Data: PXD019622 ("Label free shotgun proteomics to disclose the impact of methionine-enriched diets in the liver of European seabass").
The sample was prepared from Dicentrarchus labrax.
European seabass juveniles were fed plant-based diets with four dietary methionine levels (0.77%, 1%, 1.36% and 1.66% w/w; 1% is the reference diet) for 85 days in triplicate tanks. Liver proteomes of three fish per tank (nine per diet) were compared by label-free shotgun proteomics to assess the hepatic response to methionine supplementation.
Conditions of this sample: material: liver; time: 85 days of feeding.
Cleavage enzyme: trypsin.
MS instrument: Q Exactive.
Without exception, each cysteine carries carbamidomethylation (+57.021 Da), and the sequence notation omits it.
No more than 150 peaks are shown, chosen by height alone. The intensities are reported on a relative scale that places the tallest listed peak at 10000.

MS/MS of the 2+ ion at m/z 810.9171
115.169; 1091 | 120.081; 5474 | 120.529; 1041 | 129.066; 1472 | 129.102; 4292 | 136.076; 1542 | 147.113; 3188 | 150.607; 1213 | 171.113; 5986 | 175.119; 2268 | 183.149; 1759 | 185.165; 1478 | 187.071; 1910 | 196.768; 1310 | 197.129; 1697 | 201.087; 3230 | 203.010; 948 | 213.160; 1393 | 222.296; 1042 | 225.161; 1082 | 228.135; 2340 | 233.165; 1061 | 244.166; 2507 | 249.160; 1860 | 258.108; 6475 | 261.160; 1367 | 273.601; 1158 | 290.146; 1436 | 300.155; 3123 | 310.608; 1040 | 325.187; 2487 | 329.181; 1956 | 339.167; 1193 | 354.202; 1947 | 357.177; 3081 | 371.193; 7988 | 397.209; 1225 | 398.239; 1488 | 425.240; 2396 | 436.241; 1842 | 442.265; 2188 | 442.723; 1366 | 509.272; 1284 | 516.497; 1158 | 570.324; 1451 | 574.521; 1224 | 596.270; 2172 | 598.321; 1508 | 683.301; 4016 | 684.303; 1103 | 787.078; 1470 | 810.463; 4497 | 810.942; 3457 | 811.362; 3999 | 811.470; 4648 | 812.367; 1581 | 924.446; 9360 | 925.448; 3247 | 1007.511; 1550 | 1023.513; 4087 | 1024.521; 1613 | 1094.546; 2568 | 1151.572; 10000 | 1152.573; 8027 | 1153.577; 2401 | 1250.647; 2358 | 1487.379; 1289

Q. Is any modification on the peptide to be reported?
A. No reportable modification.

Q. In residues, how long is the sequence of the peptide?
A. It contains 16 residues.

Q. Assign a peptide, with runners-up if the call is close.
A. LGEAVGAVLQSCTTSK - 99%

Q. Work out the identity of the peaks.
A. y11 at 1151.572 | y8 at 924.446 | y11+i at 1152.573 | b4 at 371.193 | GEA internal at 258.108 | b2 at 171.113 | y1-18 at 129.102 | y9 at 1023.513 | y6 at 683.301 | y8+i at 925.448 | EA internal at 201.087 | y1 at 147.113 | b3 at 300.155 | GEAV internal at 357.177 | y10 at 1094.546 | y11+2i at 1153.577 | y12 at 1250.647 | AVG internal at 228.135 | y5 at 596.270 | LQS internal at 329.181 | GE internal at 187.071 | y4 at 436.241 | y9+i at 1024.521 | b7 at 598.321 | VL-28 internal at 185.165 | GA internal at 129.066 | a7 at 570.324 | VL internal at 213.160 | b6-18 at 509.272 | y6+i at 684.303